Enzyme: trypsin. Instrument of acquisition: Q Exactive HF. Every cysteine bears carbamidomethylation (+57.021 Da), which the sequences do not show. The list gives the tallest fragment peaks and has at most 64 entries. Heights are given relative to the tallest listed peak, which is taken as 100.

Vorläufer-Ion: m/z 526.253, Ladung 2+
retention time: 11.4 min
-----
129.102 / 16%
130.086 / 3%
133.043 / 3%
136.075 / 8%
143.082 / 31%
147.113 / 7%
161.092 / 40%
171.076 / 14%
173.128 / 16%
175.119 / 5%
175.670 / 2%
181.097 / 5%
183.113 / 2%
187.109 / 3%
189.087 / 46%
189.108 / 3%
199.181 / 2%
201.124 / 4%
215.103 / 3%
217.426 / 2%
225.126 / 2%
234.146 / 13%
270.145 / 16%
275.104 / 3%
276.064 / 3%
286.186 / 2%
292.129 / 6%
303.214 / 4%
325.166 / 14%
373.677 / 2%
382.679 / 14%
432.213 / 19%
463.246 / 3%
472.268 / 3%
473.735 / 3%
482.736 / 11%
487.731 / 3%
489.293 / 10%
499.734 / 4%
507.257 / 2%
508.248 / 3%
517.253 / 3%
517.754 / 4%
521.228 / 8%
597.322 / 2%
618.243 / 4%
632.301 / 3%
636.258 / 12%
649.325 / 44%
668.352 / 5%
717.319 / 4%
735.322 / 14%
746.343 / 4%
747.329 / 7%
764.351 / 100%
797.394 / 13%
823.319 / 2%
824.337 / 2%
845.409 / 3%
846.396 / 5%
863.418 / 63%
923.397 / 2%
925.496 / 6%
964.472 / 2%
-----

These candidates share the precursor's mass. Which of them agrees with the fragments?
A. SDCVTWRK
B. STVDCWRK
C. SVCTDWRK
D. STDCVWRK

Choice B, STVDCWRK.

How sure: 99%
What each peak is: 764.351: y5; 863.418: y6; 189.087: b2; 649.325: y4; 161.092: a2; 432.213: y6^2; 129.102: y1-H2O; 270.145: b3-H2O; 173.128: internal TV-CO; 171.076: b2-H2O; 382.679: y5^2; 325.166: y4^2; 482.736: y7^2; 489.293: y3; 747.329: y5-NH3; 147.113: y1; 846.396: y6-NH3; 618.243: internal DCWR; 201.124: internal TV; 746.343: y5-H2O; 303.214: y2; 130.086: y1-NH3; 632.301: y4-NH3; 845.409: y6-H2O; 133.043: Imm-C(cam); 215.103: internal VD; 472.268: y3-NH3; 276.064: internal DC; 517.253: p-H2O^2; 473.735: y7-H2O^2; 187.109: internal VD-CO; 373.677: y5-H2O^2; 286.186: y2-NH3; 964.472: y7; 183.113: internal TV-H2O